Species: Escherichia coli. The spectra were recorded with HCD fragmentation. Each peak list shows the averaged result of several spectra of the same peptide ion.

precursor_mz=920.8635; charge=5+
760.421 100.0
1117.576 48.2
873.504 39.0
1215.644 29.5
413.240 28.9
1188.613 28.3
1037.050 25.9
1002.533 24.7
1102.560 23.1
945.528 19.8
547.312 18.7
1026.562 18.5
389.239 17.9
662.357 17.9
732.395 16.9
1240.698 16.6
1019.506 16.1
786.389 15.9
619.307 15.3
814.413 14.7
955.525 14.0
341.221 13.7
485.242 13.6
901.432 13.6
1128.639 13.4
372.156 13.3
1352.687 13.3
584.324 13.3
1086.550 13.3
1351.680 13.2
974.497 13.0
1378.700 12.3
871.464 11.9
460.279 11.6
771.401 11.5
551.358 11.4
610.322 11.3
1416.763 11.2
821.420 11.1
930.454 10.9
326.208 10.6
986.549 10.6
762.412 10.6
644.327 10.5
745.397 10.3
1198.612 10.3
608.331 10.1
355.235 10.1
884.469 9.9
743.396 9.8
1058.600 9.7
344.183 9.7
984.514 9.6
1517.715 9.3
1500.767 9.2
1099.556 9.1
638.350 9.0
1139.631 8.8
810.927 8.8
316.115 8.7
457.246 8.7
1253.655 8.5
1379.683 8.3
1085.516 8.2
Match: ALAFSEINQQLYQLLNGLDVVYHAQGEYAYADEIVNSALEK [very likely]
Modifications: none | Elemental formula: C208H315N51O67 | Share of listed intensity explained: 52%
Peak annotations:
760.421 100.0 (y7)
1117.576 48.2 (y10)
873.504 39.0 (y8)
1215.644 29.5 (b11)
413.240 28.9 (none)
1188.613 28.3 (y11)
1037.050 25.9 (none)
1002.533 24.7 (y9)
1102.560 23.1 (b10)
945.528 19.8 (none)
547.312 18.7 (y5)
1026.562 18.5 (none)
389.239 17.9 (y3)
662.357 17.9 (none)
732.395 16.9 (b7)
1240.698 16.6 (none)
1019.506 16.1 (none)
786.389 15.9 (none)
619.307 15.3 (b6)
814.413 14.7 (none)
955.525 14.0 (none)
341.221 13.7 (int LLN)
485.242 13.6 (int EINQ)
901.432 13.6 (none)
1128.639 13.4 (none)
372.156 13.3 (none)
1352.687 13.3 (y12 M+1)
584.324 13.3 (none)
1086.550 13.3 (none)
1351.680 13.2 (y12)
974.497 13.0 (b9)
1378.700 12.3 (b12)
871.464 11.9 (none)
460.279 11.6 (y4)
771.401 11.5 (none)
551.358 11.4 (none)
610.322 11.3 (none)
1416.763 11.2 (none)
821.420 11.1 (none)
930.454 10.9 (none)
326.208 10.6 (none)
986.549 10.6 (none)
762.412 10.6 (none)
644.327 10.5 (y6-NH3)
745.397 10.3 (none)
1198.612 10.3 (b11-NH3)
608.331 10.1 (none)
355.235 10.1 (int QLL)
884.469 9.9 (none)
743.396 9.8 (y7-NH3)
1058.600 9.7 (none)
344.183 9.7 (none)
984.514 9.6 (none)
1517.715 9.3 (none)
1500.767 9.2 (none)
1099.556 9.1 (y10-H2O)
638.350 9.0 (none)
1139.631 8.8 (none)
810.927 8.8 (none)
316.115 8.7 (int ADE)
457.246 8.7 (none)
1253.655 8.5 (none)
1379.683 8.3 (b12 M+1)
1085.516 8.2 (b10-NH3)